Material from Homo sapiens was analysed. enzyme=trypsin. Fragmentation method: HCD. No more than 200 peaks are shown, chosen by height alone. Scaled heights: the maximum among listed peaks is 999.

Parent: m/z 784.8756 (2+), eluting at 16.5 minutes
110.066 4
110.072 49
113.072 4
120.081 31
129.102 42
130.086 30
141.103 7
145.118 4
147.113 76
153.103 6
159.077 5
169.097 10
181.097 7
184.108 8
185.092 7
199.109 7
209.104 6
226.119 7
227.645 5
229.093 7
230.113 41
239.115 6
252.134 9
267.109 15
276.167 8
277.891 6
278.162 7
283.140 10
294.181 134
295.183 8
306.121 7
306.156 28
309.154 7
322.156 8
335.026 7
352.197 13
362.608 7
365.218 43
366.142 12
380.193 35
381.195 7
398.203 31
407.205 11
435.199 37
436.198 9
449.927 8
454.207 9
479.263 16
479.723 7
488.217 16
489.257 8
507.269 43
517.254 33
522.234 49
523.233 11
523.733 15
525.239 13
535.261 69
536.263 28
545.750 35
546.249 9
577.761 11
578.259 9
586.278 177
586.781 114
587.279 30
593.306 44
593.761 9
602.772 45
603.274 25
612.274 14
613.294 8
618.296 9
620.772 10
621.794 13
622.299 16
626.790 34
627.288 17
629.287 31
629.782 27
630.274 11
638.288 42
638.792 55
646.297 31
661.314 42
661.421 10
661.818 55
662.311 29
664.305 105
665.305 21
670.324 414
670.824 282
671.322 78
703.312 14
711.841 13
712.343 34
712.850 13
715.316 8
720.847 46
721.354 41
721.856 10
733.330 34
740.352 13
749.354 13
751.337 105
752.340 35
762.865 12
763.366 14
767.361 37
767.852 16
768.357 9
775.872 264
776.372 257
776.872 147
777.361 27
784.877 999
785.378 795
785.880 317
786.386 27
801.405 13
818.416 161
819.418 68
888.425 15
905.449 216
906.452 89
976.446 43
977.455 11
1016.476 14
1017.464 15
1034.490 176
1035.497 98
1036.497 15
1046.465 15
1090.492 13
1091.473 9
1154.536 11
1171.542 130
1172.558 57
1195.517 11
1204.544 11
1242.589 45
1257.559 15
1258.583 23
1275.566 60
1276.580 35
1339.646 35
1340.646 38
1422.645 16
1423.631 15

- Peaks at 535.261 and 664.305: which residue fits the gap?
  A residue mass of 129.043, that of glutamate (E), matches the observed gap of 129.044.

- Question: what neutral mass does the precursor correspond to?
  1567.737 Da, from (m/z − 1.00728) × 2.

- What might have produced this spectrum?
  1. AGTPAHESPQNNAFK (confidence 99%)

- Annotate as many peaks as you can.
  immonium H 110.072 | immonium F 120.081 | y1-18 129.102 | y1-17 130.086 | internal PA-28 141.103 | y1 147.113 | internal GT 159.077 | internal PA 169.097 | internal TP-18 181.097 | internal SP 185.092 | internal TP 199.109 | internal AH 209.104 | internal PQ 226.119 | internal NN 229.093 | b3 230.113 | internal HE-28 239.115 | internal HE 267.109 | y2 294.181 | y2 M+1 295.183 | internal PAH 306.156 | b4-18 309.154 | y3 365.218 | b5-18 380.193 | b5-18 M+1 381.195 | b5 398.203 | internal TPAH 407.205 | internal PAHE 435.199 | internal PAHE M+1 436.198 | internal PQNN 454.207 | y4 479.263 | b10-18(2+) 479.723 | a6 507.269 | b6-18 517.254 | internal PAHES 522.234 | internal PAHES M+1 523.233 | internal PQNNA 525.239 | b6 535.261 | b6 M+1 536.263 | b11(2+) 545.750 | b11(2+) M+1 546.249 | y10-17(2+) 577.761 | y10-17(2+) M+1 578.259 | y10(2+) 586.278 | y10(2+) M+1 586.781 | y10(2+) M+2 587.279 | y5 593.306 | b12-18(2+) 593.761 | b12(2+) 602.772 | b12(2+) M+1 603.274 | y11(2+) 621.794 | y11(2+) M+1 622.299 | b13-18(2+) 629.287 | b13(2+) 638.288 | b13(2+) M+1 638.792 | b7-18 646.297 | y12-18(2+) 661.314 | y12-17(2+) 661.818 | b7 664.305 | b7 M+1 665.305 | y12(2+) 670.324 | y12(2+) M+1 670.824 | y12(2+) M+2 671.322 | b14-17(2+) 703.312 | y13-18(2+) 711.841 | y13-17(2+) 712.343 | y13-17(2+) M+1 712.850 | y13(2+) 720.847 | y13(2+) M+1 721.354 | y13(2+) M+2 721.856 | b8-18 733.330 | y14-18(2+) 740.352 | y14(2+) 749.354 | b8 751.337 | b8 M+1 752.340 | precursor-18(2+) 775.872 | precursor-18(2+) M+1 776.372 | precursor-18(2+) M+2 776.872 | precursor(2+) 784.877 | precursor(2+) M+1 785.378 | precursor(2+) M+2 785.880 | precursor(2+) M+3 786.386 | y7 818.416 | y7 M+1 819.418 | y8-17 888.425 | y8 905.449 | y8 M+1 906.452 | b10 976.446 | b10 M+1 977.455 | y9-18 1016.476 | y9-17 1017.464 | y9 1034.490 | y9 M+1 1035.497 | y9 M+2 1036.497 | b11 1090.492 | y10-17 1154.536 | y10 1171.542 | b12 1204.544 | y11 1242.589 | b13-18 1257.559 | b13 1275.566 | b13 M+1 1276.580 | y12 1339.646 | y12 M+1 1340.646 | b14 1422.645